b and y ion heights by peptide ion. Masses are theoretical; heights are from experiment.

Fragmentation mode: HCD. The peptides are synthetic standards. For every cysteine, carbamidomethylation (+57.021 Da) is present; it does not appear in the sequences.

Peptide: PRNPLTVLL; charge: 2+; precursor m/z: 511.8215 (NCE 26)
132.102 8 y1
245.186 32 y2
289.674 2 b5++
340.198 12 b6++
344.254 1 y3
368.204 2 b3
389.732 28 b7++
446.274 11 b8++
578.341 8 b5
679.389 22 b6
778.457 100 b7
891.541 21 b8

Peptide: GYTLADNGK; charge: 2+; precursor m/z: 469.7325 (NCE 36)
147.113 13 y1
204.134 33 y2
221.092 37 b2
309.166 2 y6++
318.177 61 y3
322.140 15 b3
433.204 35 y4
504.241 100 y5
617.325 37 y6
718.373 26 y7

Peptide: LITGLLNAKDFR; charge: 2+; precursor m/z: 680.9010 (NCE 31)
175.119 6 y1
227.175 29 b2
322.187 100 y2
328.223 6 b3
385.245 20 b4
432.240 5 y7++
437.214 6 y3
488.782 3 y8++
498.329 12 b5
517.293 14 y9++
565.309 7 y4
567.817 62 y10++
624.359 14 y11++
636.346 12 y5
750.389 39 y6
863.473 45 y7
976.557 11 y8
1033.579 31 y9
1039.615 26 b10
1134.627 88 y10
1247.711 2 y11

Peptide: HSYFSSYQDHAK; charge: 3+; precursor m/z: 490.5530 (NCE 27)
147.113 19 y1
218.150 15 y2
225.098 24 b2
299.651 6 y5++
311.635 3 b5++
355.209 29 y3
381.182 28 y6++
388.162 34 b3
424.698 23 y7++
468.215 20 y8++
470.236 54 y4
535.230 47 b4
541.749 6 y9++
598.294 100 y5
622.262 23 b5
623.280 6 y10++
626.755 11 b10++
666.796 15 y11++
709.294 55 b6
761.358 53 y6
848.390 42 y7
872.357 13 b7
935.422 24 y8
1082.490 11 y9
1115.443 4 b9

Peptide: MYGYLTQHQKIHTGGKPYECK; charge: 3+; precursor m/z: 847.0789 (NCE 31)
147.113 22 y1
295.111 46 b2
307.143 68 y2
352.133 89 b3
436.186 14 y3
515.196 11 b4
588.777 14 y10++
696.302 100 y5
750.874 14 b12++
824.397 14 y6
841.925 32 y14++
881.419 11 y7
922.467 14 b16++
938.440 43 y8
956.478 65 y16++
1013.020 46 y17++
1039.488 46 y9
1094.552 11 y18++
1123.063 68 y19++
1176.547 46 y10
1204.594 11 y20++
1250.599 8 b10
1289.631 22 y11
1417.726 11 y12

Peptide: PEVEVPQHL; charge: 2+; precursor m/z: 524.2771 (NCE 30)
132.102 10 y1
227.103 99 b2
269.161 47 y2
326.171 32 b3
397.219 2 y3
411.229 5 y7++
455.214 31 b4
458.730 15 b8++
494.272 100 y4
554.282 27 b5
593.341 24 y5
651.335 2 b6
722.383 20 y6
779.393 13 b7
821.452 52 y7
950.494 19 y8

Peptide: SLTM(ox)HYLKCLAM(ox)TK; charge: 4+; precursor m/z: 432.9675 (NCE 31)
147.113 61 y1
201.123 58 b2
248.160 34 y2
370.177 32 y6++
395.196 33 y3
427.555 44 y10+++
434.225 34 y7++
466.233 93 y4
476.566 15 y11+++
490.767 23 y8++
510.249 100 y12+++
547.944 15 y13+++
572.299 34 y9++
579.317 67 y5
640.828 97 y10++
714.346 18 y11++
739.348 64 y6
741.351 4 b12++
764.870 4 y12++
867.443 19 y7
980.527 12 y8

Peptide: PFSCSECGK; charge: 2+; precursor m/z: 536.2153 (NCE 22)
147.113 2 y1
204.134 4 y2
245.128 42 b2
332.160 8 b3
364.165 7 y3
414.155 2 y7++
487.689 8 y8++
492.191 1 b4
493.208 4 y4
580.240 7 y5
708.266 2 b6
740.270 12 y6
827.302 100 y7
868.296 2 b7
925.318 1 b8
974.371 30 y8